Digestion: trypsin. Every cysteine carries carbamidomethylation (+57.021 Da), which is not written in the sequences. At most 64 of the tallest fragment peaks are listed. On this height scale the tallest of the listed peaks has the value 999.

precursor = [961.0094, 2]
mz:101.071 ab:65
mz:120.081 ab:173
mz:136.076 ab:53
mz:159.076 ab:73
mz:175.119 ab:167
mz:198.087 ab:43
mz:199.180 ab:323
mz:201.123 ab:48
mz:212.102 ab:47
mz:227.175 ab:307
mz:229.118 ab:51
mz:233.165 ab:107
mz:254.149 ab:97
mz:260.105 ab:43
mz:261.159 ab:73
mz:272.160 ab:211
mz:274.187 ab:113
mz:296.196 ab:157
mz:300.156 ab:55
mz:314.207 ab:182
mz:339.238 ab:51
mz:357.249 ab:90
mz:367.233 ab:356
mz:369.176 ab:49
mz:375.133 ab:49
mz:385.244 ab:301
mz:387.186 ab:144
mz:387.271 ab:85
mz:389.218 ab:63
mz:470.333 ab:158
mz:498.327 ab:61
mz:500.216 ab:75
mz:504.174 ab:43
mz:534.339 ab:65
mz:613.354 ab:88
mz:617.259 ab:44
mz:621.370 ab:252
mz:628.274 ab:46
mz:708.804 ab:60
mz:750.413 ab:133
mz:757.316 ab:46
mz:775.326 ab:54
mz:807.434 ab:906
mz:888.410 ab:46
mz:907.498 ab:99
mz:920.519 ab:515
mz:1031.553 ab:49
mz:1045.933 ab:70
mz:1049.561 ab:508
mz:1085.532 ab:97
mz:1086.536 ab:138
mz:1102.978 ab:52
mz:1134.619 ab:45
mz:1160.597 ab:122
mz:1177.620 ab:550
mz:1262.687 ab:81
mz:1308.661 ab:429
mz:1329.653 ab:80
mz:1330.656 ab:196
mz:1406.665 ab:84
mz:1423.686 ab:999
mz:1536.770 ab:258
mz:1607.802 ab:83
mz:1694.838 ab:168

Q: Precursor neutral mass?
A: Mass (neutral) 1920.004 Da, computed as (m/z − 1.00728) × 2.

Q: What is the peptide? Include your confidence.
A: LLSAIDMQEIGESFIVR
Confidence: firm

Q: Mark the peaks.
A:
101.071  immonium Q
120.081  immonium F
159.076  int. SA
175.119  y_1
199.180  a_2
201.123  int. LS
227.175  b_2
229.118  int. ID
233.165  int. FI-CO
254.149  int. LSA-H2O
260.105  int. MQ
261.159  int. FI
272.160  int. LSA
274.187  y_2
296.196  b_3-H2O
300.156  int. AID
314.207  b_3
357.249  a_4
367.233  b_4-H2O
375.133  int. DMQ
385.244  b_4
387.186  int. SAID
387.271  y_3
470.333  a_5
498.327  b_5
504.174  int. DMQE
534.339  y_4
613.354  b_6
621.370  y_5
750.413  y_6
807.434  y_7
920.519  y_8
1031.553  y_9-H2O
1049.561  y_9
1160.597  y_10-NH3
1177.620  y_10
1308.661  y_11
1406.665  y_12-NH3
1423.686  y_12
1536.770  y_13
1607.802  y_14
1694.838  y_15

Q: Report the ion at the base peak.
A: The peak at m/z 1423.686 is assigned to y_12, which represents the last 12 residues (DMQEIGESFIVR), charge 1+.

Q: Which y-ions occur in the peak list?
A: y1, y2, y3, y4, y5, y6, y7, y8, y9, y10, y11, y12, y13, y14 and y15.

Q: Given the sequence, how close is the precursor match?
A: The calculated m/z is 961.0086, so the error is +0.8 ppm.